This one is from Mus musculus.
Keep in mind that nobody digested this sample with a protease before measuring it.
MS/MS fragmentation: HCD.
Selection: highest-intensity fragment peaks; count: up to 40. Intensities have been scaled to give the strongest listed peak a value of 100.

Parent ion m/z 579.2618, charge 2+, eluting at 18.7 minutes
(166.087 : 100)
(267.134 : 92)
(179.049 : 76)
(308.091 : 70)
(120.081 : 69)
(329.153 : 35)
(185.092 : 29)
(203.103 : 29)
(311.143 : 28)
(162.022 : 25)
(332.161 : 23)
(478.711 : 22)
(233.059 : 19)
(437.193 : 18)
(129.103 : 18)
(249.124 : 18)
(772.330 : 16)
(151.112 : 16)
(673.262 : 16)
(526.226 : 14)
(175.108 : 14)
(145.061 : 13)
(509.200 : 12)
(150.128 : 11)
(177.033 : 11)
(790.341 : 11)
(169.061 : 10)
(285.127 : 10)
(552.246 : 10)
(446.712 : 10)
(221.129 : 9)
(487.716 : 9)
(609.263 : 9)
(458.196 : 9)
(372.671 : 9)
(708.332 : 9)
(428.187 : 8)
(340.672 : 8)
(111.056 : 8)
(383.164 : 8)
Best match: EGDNKM[+15.9949]VTTF
How sure: high, 90%
Modifications: oxidation on M6
Theoretical neutral mass: 1156.5070 Da
Mass error: +1.7 ppm
Share of listed intensity explained: 48%
Source protein: Fatty acid-binding protein, liver (Fabp1, P12710)
Residues: 86-95
Taxon: Mus musculus
Order not shown by the fragments: E1-V7
Fragment ions: 166.087 [y1], 267.134 [y2], 120.081 [imm F], 185.092 [int(TT-H2O)], 203.103 [int(TT)], 437.193 [b8-H2O++], 249.124 [y2-H2O], 772.330 [b7-H2O], 673.262 [b6-H2O], 526.226 [b5-H2O], 175.108 [int(TT-CO)], 790.341 [b7], 169.061 [b2-H2O], 487.716 [b9-H2O++]